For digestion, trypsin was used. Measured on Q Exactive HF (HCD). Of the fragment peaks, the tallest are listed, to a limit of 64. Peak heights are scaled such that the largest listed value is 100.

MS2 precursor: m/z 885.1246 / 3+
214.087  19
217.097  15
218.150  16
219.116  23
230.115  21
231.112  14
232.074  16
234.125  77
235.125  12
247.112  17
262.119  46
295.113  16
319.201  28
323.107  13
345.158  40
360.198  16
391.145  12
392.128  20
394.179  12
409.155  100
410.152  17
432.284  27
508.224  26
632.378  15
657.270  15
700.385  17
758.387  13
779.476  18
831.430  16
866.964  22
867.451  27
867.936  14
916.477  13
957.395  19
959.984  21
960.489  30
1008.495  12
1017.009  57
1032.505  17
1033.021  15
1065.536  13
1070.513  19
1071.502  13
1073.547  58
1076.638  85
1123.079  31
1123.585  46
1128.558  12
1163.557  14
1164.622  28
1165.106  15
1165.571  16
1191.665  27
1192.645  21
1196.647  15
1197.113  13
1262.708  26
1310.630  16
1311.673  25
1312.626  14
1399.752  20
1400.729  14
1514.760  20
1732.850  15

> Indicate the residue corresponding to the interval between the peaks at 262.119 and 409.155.
The separation is 147.036, consistent with methionine (M) with oxidation at residue mass 147.035.

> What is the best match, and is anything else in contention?
NFM(ox)VINSVAFDHADPSIFTVLTAK [firm, 99%]

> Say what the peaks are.
m/z 409.155: b3+
m/z 1076.638: y10+
m/z 234.125: a2+
m/z 1073.547: y20++
m/z 1017.009: y19++
m/z 1123.585: y21++ isotope
m/z 262.119: b2+
m/z 345.158: b3-CH4SO+
m/z 1123.079: y21++
m/z 960.489: y18++ isotope
m/z 319.201: y3+
m/z 432.284: y4+
m/z 1191.665: y11+
m/z 508.224: b4+
m/z 1262.708: y12+
m/z 219.116: M(ox)V-CO internal
m/z 866.964: y16++
m/z 959.984: y18++
m/z 392.128: b3-NH3+
m/z 1399.752: y13+
m/z 1514.760: y14+
m/z 779.476: y7+
m/z 247.112: M(ox)V internal
m/z 700.385: y13++
m/z 218.150: y2+
m/z 831.430: y15++
m/z 360.198: M(ox)VI internal
m/z 295.113: FM(ox) internal
m/z 916.477: y17++
m/z 758.387: b7-CH4SO+
m/z 394.179: FM(ox)V internal
m/z 391.145: b3-H2O+
m/z 235.125: a2+ isotope
m/z 1008.495: y19-NH3++

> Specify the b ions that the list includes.
b2, b3 and b4.